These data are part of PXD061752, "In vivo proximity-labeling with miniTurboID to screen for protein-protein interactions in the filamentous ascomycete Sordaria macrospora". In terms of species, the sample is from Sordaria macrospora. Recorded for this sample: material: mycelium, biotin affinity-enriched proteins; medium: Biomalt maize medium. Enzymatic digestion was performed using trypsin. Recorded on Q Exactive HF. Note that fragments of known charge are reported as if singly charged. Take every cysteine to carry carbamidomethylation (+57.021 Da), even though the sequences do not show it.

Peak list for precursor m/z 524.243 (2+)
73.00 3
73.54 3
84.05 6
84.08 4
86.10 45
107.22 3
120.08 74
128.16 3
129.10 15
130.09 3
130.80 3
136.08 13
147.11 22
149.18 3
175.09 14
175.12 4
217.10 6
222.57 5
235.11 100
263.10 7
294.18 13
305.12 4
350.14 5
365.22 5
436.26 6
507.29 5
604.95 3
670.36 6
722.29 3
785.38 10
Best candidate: DFDYAAAFK
Probability: 0.99
Calculated monoisotopic mass: 1046.4709 Da; Intensity explained: 73%; Bond coverage: 7 of 8; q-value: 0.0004; Source protein: Catalase-peroxidase (katG, A0A8S8ZXI8); Position in protein: 44-52; Organism: Sordaria macrospora; Measured neutral mass: 1046.471 Da; Order not shown by the fragments: D1-F2
Peaks accounted for:
ion	m/z
y1	147.11
y2	294.18
y3	365.22
y4	436.26
y5	507.29
y6	670.36
y7	785.38
b2	263.10
y1-H2O	129.10
y1-NH3	130.09
a2	235.11
a3	350.14
immonium K-NH3	84.08
immonium F	120.08
immonium Y	136.08